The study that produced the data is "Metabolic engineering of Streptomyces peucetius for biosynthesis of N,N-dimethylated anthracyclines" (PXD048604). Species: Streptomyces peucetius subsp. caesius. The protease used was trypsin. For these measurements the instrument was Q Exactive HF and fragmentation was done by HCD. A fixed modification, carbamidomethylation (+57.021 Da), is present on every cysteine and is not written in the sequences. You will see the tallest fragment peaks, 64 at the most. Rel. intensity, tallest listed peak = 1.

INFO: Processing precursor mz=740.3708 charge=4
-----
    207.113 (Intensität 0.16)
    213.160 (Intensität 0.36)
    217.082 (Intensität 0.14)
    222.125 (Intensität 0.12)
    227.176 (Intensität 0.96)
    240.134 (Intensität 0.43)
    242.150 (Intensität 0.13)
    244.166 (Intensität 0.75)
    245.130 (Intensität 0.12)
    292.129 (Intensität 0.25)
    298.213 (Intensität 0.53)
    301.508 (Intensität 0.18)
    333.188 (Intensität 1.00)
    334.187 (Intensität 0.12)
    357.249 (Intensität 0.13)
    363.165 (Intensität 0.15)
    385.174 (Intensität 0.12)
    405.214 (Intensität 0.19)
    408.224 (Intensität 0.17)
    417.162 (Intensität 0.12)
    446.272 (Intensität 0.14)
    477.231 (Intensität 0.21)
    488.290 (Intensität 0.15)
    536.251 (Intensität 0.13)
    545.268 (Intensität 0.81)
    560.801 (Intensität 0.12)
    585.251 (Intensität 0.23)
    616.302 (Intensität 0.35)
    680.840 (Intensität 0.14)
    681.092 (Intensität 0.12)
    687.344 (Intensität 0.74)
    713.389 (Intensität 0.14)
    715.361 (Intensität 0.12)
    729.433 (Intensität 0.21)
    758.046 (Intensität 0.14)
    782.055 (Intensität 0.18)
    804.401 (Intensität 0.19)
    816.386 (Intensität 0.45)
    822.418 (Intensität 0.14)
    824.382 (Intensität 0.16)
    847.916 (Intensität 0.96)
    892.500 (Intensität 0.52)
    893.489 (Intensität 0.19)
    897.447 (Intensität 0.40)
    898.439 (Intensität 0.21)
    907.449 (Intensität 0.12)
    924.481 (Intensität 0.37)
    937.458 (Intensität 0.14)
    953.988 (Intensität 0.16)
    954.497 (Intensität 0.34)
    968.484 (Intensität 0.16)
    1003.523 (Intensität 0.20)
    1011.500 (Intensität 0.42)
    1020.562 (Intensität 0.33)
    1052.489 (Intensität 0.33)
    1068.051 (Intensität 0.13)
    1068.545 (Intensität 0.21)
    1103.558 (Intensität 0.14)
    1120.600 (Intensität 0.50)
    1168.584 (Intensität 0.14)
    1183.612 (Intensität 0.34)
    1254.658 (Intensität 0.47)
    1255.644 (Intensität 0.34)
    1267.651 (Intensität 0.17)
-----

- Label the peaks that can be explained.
  333.188 is y3 +GTR, 545.268 is y5 +PD, 616.302 is y6 +A, 687.344 is y7 +A, 816.386 is y8 +E, 477.231 is y9 2+ +H, 804.401 is y16 2+, 847.916 is y17 2+ +S, 897.447 is y18 2+ +V, 953.988 is y19 2+ +L, 1011.500 is y20 2+ +D, 1068.051 is y21 2+ +I, 1103.558 is y22 2+ +A, 240.134 is b2 +[-17.0265]-QK, 408.224 is b4 +PA, 824.382 is b8, 937.458 is b9 +I, 1052.489 is b10 +D, 1003.523 is b20 2+, 758.046 is b22 3+ +HE, 222.125 is b2-H2O, 213.160 is LV internal, 217.082 is SE internal, 242.150 is GAL internal, 385.174 is PASE internal, 417.162 is ASEE internal, 585.251 is PASEEA internal, 954.497 is y19 2+ isotope, 1068.545 is y21 2+ isotope

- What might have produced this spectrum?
  [-17.0265]-QKPASEEAIDLVSGALRDAAHEAAPDGTR
Probability correct: 99%
Next best: -

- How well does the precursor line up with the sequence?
  Calculated m/z: 740.3692; error: +2.1 ppm.